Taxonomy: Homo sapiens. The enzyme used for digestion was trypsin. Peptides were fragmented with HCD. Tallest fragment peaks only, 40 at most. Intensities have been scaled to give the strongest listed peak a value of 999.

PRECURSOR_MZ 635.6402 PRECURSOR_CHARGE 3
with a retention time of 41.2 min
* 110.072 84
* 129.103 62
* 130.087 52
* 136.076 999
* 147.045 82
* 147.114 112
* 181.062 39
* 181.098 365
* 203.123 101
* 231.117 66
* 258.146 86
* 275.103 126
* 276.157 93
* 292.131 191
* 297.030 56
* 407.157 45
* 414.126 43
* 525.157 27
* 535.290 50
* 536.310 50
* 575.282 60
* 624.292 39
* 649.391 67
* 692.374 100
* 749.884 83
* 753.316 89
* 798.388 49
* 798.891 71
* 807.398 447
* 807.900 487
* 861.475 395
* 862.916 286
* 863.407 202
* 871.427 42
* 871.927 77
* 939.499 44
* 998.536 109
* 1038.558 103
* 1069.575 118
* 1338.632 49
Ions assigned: y1 = 147.114 | y2 = 276.157 | y4 = 536.310 | y5 = 649.391 | y7 = 861.475 | y8 = 998.536 | y9 = 1069.575 | y9²⁺ = 535.290 | y12²⁺ = 692.374 | y13²⁺ = 749.884 | y14²⁺ = 807.398 | y15²⁺ = 871.427 | b2 = 292.131 | b3 = 407.157 | y1-H2O = 129.103 | y1-NH3 = 130.087 | y2-H2O = 258.146 | y14-H2O²⁺ = 798.388 | y14-NH3²⁺ = 798.891 | y15-NH3²⁺ = 862.916 | b2-NH3 = 275.103 | immonium H = 110.072 | immonium Y = 136.076 | y14²⁺ M+1 = 807.900 | y15²⁺ M+1 = 871.927
Proposed sequence: YQDDNSLAHPN[Deamidated]LFIEK
Probability correct: 99%
PTMs: deamidation on N11 | Monoisotopic mass: 1903.8952 Da | Explained intensity: 76% | From protein: Serine/Arginine-related protein 53 (RSRC1, Q96IZ7) | Position in protein: 294-309 | Protein's organism: Homo sapiens